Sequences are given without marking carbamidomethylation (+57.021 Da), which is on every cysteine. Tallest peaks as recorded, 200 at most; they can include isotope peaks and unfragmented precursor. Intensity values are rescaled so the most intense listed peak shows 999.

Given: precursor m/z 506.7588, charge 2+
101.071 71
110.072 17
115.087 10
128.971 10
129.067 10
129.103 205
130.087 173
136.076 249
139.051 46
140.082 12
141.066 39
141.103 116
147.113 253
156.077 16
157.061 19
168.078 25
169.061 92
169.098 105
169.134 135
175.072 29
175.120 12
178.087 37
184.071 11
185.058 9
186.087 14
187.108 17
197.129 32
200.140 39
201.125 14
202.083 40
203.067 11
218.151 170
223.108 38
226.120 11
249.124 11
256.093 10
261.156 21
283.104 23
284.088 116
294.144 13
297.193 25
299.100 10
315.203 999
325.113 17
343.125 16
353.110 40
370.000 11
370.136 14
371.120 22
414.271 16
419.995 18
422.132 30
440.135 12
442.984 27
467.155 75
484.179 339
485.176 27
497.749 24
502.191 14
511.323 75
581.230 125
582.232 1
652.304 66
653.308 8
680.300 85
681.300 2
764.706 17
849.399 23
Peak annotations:
ion	m/z
y1 +K	147.113
y2 +A	218.151
y3 +P	315.203
y4 +V	414.271
y5 +P	511.323
b2 +QG	186.087
b5 +DSN	502.191
y1-H2O	129.103
y1-NH3	130.087
y2-H2O	200.140
y2-NH3	201.125
y3-H2O	297.193
b2-H2O	168.078
b2-NH3	169.061
b3-H2O	283.104
b3-NH3	284.088
b4-H2O	370.136
b4-NH3	371.120
b5-H2O	484.179
b6-H2O	581.230
b7-H2O	680.300
a1	101.071
precursor-H2O++	497.749
int. PA-CO	141.103
int. PA	169.098
int. PV-CO	169.134
int. DS-CO	175.072
int. SN-H2O	184.071
int. DS-H2O	185.058
int. PV	197.129
int. SN	202.083
int. DS	203.067
b6-H2O iso1	582.232
b7-H2O iso1	681.300
Assignment: QGDSNPVPAK
Match confidence: 0.99
Other contenders: none
Theoretical neutral mass: 1011.4985 Da | Precursor error: +4.5 ppm | Matched intensity: 78% | Bonds covered: 6 of 9 | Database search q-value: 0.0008 | Source protein: Protein translocase subunit SecD (secD, A0AA87NUB8) | Residues: 67-76 | Neutral mass: 1011.503 Da

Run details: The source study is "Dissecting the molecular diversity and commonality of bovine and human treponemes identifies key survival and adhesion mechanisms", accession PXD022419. Recorded for this sample: organism: Treponema sp. T19; material: cell pellet. Proteins were subjected to digestion with trypsin. Acquired on Q Exactive.